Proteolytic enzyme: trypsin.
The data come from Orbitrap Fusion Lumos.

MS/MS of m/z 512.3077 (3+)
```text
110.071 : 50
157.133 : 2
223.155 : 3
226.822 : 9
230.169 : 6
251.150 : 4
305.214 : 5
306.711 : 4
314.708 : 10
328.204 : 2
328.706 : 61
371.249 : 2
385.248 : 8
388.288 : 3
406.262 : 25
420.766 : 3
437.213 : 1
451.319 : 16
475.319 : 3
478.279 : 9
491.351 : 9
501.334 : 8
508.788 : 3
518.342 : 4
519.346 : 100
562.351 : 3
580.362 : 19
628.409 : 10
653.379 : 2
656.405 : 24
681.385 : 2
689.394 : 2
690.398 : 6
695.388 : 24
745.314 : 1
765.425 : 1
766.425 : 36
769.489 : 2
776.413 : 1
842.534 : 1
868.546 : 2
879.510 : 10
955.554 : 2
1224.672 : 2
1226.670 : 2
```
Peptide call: [TMTpro]-TLHLADEK[TMTpro]
How sure: very high, 99%
Molecular formula: C56[13C]14H117N13[15N]4O20 | Intensity explained: 87% | Cleavages seen: 7 of 7 | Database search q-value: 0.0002 | Precursor neutral mass: 1533.901 Da
Annotated peaks: 451.319 [y1], 580.362 [y2], 695.388 [y3], 766.425 [y4], 879.510 [y5], 508.788 [y6^2], 406.262 [b1], 519.346 [b2], 656.405 [b3], 328.706 [b3^2], 769.489 [b4], 385.248 [b4^2], 420.766 [b5^2], 955.554 [b6], 478.279 [b6^2], 562.351 [y2-H2O], 501.334 [b2-H2O], 491.351 [a2], 628.409 [a3], 223.155 [int LH-CO], 251.150 [int LH], 437.213 [int HLAD], 110.071 [immonium H], 305.214 [intact tag]